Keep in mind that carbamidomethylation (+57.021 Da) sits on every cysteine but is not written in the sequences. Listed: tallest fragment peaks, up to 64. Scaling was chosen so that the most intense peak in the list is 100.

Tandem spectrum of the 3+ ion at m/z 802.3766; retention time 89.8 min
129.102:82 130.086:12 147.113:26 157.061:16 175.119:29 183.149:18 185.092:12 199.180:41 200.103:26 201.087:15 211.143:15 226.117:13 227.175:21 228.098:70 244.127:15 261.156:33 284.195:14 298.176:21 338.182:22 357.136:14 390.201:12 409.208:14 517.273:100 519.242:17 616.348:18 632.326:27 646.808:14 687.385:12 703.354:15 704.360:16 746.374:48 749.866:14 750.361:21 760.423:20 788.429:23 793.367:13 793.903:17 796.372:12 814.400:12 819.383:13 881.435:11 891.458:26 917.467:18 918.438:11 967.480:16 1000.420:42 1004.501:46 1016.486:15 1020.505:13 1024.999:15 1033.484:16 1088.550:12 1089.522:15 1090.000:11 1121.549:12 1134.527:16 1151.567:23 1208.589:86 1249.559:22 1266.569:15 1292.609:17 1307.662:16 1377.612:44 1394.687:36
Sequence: [Formyl]-GAAEDGDKLDIGNTEMKLEENK
Certainty: strong, 85%
Modified residues: formylation on the N-terminus
Formula: C98H161N27O41S
Backbone bonds with an ion: 15 of 21
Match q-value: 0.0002
Source protein: B-cell receptor-associated protein 31 (Bcap31, Q61335)
Residues: 160-181
Order taken from the database: G1-A2, G6-D10, G12-N13
Fragment matches:
- y1-H2O, 129.102
- b3, 228.098
- b10, 1000.420
- y2, 261.156
- y5, 632.326
- a3, 200.103
- y1, 147.113
- y7, 891.458
- y20^3+, 750.361
- y6, 760.423
- y4, 519.242
- y11, 1292.609
- b2, 157.061
- y17^2+, 967.480
- y12^2+, 703.354
- y18^2+, 1024.999
- y19^2+, 1089.522
- y18-NH3^2+, 1016.486
- b13-H2O, 1266.569
- y2-NH3, 244.127
- y11^2+, 646.808
- b4, 357.136
- y8, 1020.505
- precursor-H2O^3+, 796.372
- y9, 1121.549
- y1-NH3, 130.086
- y3, 390.201

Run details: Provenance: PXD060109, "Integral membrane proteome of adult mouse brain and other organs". Species sampled: Mus musculus. Label-free quantitative proteomics of integral membrane fractions from brain and other organs of adult wild-type mice, used to compare the abundance of calcium transport systems (PMCA, NCX, SERCA) across tissues. There is one run per tissue. The digestion used trypsin.